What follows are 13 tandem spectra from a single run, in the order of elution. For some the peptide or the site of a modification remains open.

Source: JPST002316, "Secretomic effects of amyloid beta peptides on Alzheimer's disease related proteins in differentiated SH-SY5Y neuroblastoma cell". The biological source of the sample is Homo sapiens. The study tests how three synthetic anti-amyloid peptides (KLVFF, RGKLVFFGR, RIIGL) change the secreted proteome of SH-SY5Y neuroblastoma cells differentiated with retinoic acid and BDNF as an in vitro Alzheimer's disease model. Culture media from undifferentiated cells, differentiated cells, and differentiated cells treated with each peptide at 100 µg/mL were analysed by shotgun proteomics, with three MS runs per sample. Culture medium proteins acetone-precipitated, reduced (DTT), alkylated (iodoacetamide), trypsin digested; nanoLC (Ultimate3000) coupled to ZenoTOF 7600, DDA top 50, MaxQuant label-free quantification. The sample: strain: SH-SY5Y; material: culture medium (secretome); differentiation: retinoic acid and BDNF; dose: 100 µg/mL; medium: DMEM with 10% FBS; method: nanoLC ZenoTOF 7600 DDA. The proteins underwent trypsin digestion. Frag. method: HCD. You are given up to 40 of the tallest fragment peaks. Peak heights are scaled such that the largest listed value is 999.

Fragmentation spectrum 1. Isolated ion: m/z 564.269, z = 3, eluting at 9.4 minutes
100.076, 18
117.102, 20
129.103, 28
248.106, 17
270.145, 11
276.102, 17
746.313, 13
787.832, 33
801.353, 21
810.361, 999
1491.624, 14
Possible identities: no reliable match

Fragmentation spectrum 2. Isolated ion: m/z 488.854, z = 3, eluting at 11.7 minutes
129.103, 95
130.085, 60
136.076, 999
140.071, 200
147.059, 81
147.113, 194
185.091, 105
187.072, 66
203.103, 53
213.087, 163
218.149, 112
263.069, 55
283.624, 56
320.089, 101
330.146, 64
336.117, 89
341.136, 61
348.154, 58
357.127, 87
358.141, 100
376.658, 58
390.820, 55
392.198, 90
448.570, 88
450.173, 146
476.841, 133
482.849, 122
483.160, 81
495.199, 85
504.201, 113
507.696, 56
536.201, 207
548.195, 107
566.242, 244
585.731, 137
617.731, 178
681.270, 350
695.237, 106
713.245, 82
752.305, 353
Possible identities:
- ETYGEM[+15.9949]ADC[+57.0215]C[+71.0371]AK [good, 90%]
Intensity explained: 46%
Taxon: Homo sapiens
Fragment matches: 129.103 is y1-H2O+ | 130.085 is y1-NH3+ | 136.076 is imm. Y | 147.113 is y1+ | 203.103 is a2+ | 213.087 is b2-H2O+ | 218.149 is y2+ | 392.198 is y3+ | 482.849 is precursor-H2O+++ | 504.201 is y9-CH4SO++ | 507.696 is y8++ | 536.201 is y9++ | 585.731 is y10-CH4SO++ | 617.731 is y10++

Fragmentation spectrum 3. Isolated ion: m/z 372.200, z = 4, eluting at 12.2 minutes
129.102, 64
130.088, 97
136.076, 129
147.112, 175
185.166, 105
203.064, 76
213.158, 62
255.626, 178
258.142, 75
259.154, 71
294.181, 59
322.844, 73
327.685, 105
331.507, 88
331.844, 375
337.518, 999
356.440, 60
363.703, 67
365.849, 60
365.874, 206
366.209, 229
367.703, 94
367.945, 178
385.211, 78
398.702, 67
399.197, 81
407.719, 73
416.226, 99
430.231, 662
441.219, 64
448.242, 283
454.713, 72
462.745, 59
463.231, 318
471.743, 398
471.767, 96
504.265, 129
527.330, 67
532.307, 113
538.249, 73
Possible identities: no reliable match

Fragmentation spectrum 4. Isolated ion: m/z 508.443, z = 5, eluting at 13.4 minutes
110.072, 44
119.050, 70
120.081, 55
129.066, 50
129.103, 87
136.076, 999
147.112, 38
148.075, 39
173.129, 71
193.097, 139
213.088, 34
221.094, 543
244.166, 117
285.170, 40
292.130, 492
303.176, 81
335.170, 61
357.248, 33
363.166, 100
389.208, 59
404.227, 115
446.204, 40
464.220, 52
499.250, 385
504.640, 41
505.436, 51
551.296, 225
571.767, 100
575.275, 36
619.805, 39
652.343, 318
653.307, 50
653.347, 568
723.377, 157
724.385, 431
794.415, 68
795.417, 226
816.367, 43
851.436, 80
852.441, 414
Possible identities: unassigned

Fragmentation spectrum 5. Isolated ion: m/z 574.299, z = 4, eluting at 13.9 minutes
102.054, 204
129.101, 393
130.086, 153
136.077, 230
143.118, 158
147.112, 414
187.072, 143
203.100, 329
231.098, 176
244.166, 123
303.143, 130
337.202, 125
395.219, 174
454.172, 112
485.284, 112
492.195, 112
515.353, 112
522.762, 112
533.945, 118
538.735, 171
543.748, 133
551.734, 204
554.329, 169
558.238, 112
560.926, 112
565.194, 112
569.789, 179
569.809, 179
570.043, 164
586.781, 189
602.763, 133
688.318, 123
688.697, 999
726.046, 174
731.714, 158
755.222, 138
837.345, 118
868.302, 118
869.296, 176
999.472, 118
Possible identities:
- TEGE[+14.0157]SC[+57.0215]KNTPEKGYLAVAVVK [speculative, 10%]
- TEGESC[+57.0215]KNTPE[+14.0157]KGYLAVAVVK [speculative, 10%]
- TEGESC[+57.0215]K[+14.0157]NTPEKGYLAVAVVK [speculative, 5%]
- TEGESC[+57.0215]KNTPEK[+14.0157]GYLAVAVVK [speculative, 5%]
- something unlisted [fair, 70%]
These differ only in where the modification sits.
Fragment matches, assuming the first: 102.054 is imm. E | 130.086 is y1-NH3+ | 136.077 is imm. Y | 147.112 is y1+ | 187.072 is int(EG) | 203.100 is a2+ | 231.098 is b2+ | 515.353 is y5+ | 569.789 is precursor-H2O++++ | 570.043 is precursor-NH3++++ | 688.318 is b12++ | 688.697 is y19+++ | 731.714 is y20+++

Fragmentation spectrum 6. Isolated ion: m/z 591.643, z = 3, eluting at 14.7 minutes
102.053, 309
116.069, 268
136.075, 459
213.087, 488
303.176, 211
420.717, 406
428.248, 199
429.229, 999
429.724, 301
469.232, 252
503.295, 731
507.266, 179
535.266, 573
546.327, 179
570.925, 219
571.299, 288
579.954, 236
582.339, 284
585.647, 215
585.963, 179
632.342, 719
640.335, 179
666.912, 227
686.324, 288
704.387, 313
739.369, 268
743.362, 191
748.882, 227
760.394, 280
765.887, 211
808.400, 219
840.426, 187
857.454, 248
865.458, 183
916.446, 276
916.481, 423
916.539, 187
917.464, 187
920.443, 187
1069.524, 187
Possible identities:
- LYK[+57.0215]ELPDPQESIQR [tentative, 45%]
- LYKE[+57.0215]LPDPQESIQR [speculative, 25%]
- something unlisted [speculative, 30%]
These differ only in where the modification sits.
Fragment matches, assuming the first: 102.053 is imm. E | 136.075 is imm. Y | 213.087 is int(PD) | 303.176 is y2+ | 420.717 is y7-NH3++ | 428.248 is int(K[+57.0215]EL) | 429.229 is y7++ | 503.295 is y4+ | 507.266 is b8++ | 535.266 is y9++ | 571.299 is b9++ | 585.647 is precursor-H2O+++ | 585.963 is precursor-NH3+++ | 632.342 is y5+ | 704.387 is b5+ | 743.362 is y6-NH3+ | 748.882 is y12++ | 760.394 is y6+ | 840.426 is y7-NH3+ | 857.454 is y7+ | 916.481 is b7+ | 1069.524 is y9+

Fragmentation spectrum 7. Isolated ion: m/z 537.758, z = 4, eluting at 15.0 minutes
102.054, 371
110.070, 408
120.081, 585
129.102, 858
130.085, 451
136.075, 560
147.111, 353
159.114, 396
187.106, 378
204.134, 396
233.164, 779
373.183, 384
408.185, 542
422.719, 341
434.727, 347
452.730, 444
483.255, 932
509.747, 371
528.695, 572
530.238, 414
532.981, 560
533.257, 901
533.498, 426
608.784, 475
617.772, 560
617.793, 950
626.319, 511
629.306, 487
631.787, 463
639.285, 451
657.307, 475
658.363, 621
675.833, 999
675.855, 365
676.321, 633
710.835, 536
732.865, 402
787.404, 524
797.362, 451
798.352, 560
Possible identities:
- [+27.9949]-HTFSGVASVESSSGEAFHVGK [tentative, 50%]
- HTFS[+27.9949]GVASVESSSGEAFHVGK [speculative, 20%]
- HT[+27.9949]FSGVASVESSSGEAFHVGK [speculative, 15%]
- something unlisted [speculative, 15%]
These differ only in where the modification sits.
Taxon: Bos taurus
Fragment matches, assuming the first: 102.054 is imm. E | 110.070 is imm. H | 120.081 is imm. F | 129.102 is y1-H2O+ | 130.085 is y1-NH3+ | 147.111 is y1+ | 187.106 is y2-NH3+ | 204.134 is y2+ | 408.185 is b8++ | 422.719 is y8++ | 509.747 is y10++ | 533.257 is precursor-H2O++++ | 533.498 is precursor-NH3++++ | 608.784 is y12-H2O++ | 617.793 is y12++ | 639.285 is b6-H2O+ | 657.307 is b6+ | 658.363 is y6+ | 710.835 is y14++ | 787.404 is y7+ | 797.362 is b8-H2O+

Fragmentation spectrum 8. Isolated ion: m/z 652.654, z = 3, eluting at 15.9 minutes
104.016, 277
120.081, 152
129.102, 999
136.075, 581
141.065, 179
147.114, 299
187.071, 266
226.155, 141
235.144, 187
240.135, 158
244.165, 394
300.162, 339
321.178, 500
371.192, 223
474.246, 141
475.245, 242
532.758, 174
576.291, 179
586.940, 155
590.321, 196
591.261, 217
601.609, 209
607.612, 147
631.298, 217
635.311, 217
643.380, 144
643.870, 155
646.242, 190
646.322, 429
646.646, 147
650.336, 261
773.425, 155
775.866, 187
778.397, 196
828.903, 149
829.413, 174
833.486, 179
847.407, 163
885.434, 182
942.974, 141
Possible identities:
- ADLAKYIC[+71.0371]DNQDTISSK [good, 85%]
- something unlisted [speculative, 15%]
Intensity explained: 46%
Taxon: Bos taurus
Fragment matches: 129.102 is y1-H2O+ | 136.075 is imm. Y | 147.114 is y1+ | 187.071 is b2+ | 321.178 is y3+ | 371.192 is b4+ | 475.245 is b8++ | 532.758 is b9++ | 591.261 is y10++ | 646.646 is precursor-H2O+++ | 650.336 is y6+ | 778.397 is y7+ | 828.903 is y14++ | 885.434 is y15++

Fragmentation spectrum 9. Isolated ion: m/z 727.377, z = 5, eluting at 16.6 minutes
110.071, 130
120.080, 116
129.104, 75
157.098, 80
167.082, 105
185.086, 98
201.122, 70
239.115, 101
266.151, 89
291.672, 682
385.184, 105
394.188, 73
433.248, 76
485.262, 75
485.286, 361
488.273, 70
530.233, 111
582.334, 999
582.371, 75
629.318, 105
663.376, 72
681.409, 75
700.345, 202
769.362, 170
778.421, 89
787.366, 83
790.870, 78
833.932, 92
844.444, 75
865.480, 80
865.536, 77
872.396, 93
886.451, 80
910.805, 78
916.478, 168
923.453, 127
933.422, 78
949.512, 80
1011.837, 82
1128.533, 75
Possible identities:
- HTFSGVASVESSSGEAFH[+57.0215]VGKTPIVGQPSIPGGPVR [speculative, 15%]
- HTFSGVASVESSSGEAFHVGK[+57.0215]TPIVGQPSIPGGPVR [speculative, 10%]
- HTFSGVASVE[+57.0215]SSSGEAFHVGKTPIVGQPSIPGGPVR [speculative, 5%]
- HTFSGVASVESSSGE[+57.0215]AFHVGKTPIVGQPSIPGGPVR [speculative, 5%]
- something unlisted [fair, 65%]
These differ only in where the modification sits.
Fragment matches, assuming the first: 110.071 is imm. H | 120.080 is imm. F | 129.104 is int(GV-CO) | 157.098 is int(GV) | 201.122 is int(SI) | 239.115 is b2+ | 291.672 is y6++ | 385.184 is b8-H2O++ | 394.188 is b8++ | 485.286 is y5+ | 530.233 is b5+ | 582.334 is y6+ | 700.345 is b7+ | 769.362 is b8-H2O+ | 787.366 is b8+ | 844.444 is y25+++ | 886.451 is b9+ | 916.478 is y27+++ | 949.512 is y28+++

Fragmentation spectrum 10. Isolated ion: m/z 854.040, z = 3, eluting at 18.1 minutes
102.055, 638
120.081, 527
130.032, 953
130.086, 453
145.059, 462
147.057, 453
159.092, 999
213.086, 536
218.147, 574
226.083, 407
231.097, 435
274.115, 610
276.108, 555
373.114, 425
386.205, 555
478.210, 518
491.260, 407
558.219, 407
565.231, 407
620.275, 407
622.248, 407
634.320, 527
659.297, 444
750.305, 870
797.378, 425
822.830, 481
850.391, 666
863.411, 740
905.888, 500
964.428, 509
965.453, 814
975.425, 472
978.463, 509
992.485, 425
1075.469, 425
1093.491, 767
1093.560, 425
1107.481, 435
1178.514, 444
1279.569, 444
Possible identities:
- WSGFSGGAIEC[+57.0215]ETAE[+14.0157]NTEEC[+57.0215]IAK [fair, 70%]
- WSGFSGGAIEC[+57.0215]ETAENTEE[+14.0157]C[+57.0215]IAK [speculative, 20%]
These differ only in where the modification sits.
Taxon: Bos taurus
Fragment matches, assuming the first: 102.055 is imm. E | 120.081 is imm. F | 130.086 is y1-NH3+ | 159.092 is imm. W | 218.147 is y2+ | 274.115 is b2+ | 478.210 is b4+ | 491.260 is y4+ | 565.231 is b5+ | 622.248 is b6+ | 750.305 is b8+ | 850.391 is y7+ | 863.411 is b9+ | 905.888 is y15++ | 964.428 is y8+ | 1107.481 is y9+ | 1178.514 is y10+ | 1279.569 is y11+

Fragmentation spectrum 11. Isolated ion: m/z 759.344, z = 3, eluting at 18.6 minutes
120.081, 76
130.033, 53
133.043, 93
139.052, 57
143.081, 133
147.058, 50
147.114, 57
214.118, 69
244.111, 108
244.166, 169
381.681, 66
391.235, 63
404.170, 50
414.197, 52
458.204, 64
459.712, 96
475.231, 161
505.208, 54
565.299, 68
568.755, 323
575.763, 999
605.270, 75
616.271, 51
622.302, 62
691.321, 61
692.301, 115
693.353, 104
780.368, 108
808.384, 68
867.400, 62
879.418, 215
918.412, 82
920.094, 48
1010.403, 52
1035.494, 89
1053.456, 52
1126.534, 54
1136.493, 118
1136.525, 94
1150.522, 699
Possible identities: unidentified

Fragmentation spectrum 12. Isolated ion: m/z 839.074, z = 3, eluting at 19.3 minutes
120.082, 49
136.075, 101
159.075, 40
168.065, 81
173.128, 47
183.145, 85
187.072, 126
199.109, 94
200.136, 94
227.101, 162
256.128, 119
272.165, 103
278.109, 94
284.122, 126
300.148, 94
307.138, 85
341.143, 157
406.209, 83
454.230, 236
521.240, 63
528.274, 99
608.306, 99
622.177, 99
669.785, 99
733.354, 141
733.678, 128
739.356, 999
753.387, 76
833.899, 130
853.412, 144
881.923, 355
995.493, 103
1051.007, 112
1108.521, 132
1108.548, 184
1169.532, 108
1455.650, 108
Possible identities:
- DAIPENLPPLTADFAEDK[+57.0215]DVC[+57.0215]K [speculative, 15%]
- DAIPENLPPLTADFAED[+57.0215]KDVC[+57.0215]K [speculative, 10%]
- DAIPENLPPLTAD[+57.0215]FAEDKDVC[+57.0215]K [speculative, 10%]
- DAIPENLPPLTADFAE[+57.0215]DKDVC[+57.0215]K [speculative, 5%]
- something unlisted [tentative, 60%]
These differ only in where the modification sits.
Fragment matches, assuming the first: 120.082 is imm. F | 159.075 is a2+ | 187.072 is b2+ | 272.165 is a3+ | 307.138 is y2+ | 406.209 is y3+ | 454.230 is int(IPEN) | 521.240 is y4+ | 739.356 is y19+++ | 753.387 is b7+ | 881.923 is y15++ | 995.493 is y17++ | 1051.007 is y18-H2O++ | 1108.521 is y19++ | 1455.650 is y12+

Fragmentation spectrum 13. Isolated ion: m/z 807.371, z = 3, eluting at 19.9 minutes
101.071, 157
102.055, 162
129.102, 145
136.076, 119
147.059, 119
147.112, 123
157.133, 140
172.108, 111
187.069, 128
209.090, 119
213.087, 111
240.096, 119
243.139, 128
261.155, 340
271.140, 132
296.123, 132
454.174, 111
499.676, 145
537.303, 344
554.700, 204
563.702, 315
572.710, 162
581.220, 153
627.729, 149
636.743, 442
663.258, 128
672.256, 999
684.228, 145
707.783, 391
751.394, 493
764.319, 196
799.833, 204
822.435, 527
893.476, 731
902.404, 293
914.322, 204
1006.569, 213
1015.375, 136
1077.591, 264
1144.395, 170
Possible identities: unassigned